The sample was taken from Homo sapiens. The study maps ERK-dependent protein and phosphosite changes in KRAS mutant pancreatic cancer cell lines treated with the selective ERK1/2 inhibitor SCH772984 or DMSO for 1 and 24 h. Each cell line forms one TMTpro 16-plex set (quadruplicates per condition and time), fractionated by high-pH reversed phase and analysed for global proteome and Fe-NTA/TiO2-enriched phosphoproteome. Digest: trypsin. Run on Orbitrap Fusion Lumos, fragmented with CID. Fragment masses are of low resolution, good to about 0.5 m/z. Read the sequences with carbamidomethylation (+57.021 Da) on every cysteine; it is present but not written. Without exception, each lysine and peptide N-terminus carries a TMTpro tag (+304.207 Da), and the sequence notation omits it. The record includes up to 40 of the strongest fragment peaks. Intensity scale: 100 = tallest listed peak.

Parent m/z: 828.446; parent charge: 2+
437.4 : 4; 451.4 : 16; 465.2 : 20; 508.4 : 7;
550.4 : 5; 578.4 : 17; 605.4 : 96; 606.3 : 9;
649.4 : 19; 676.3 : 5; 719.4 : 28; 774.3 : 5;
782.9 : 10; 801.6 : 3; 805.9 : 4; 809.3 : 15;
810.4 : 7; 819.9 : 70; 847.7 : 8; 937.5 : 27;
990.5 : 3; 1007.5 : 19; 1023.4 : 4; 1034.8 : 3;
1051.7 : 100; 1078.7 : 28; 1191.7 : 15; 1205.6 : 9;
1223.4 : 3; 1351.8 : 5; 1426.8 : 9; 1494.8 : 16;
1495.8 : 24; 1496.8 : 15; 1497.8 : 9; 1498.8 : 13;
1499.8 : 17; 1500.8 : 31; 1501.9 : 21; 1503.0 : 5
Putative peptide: CIACQNPGK
Match confidence: firm
Next best: n/a
PTMs: only the fixed ones | Protein: E3 SUMO-protein ligase RanBP2 (RANBP2, P49792) | Species: Homo sapiens | Observed mass: 1654.877 Da | Order not fixed by the main ion series: none
Assigned peaks: 437.4 a_1 | 451.4 y_1 | 465.2 b_1 | 508.4 y_2 | 550.4 a_2 | 578.4 b_2 | 605.4 y_3 | 606.3 y_3 M+1 | 649.4 b_3 | 719.4 y_4 | 809.3 b_4 | 810.4 b_4 M+1 | 847.7 y_5 | 937.5 b_5 | 990.5 y_6-NH3 | 1007.5 y_6 | 1023.4 a_6 | 1051.7 b_6 | 1078.7 y_7 | 1191.7 y_8 | 1205.6 b_8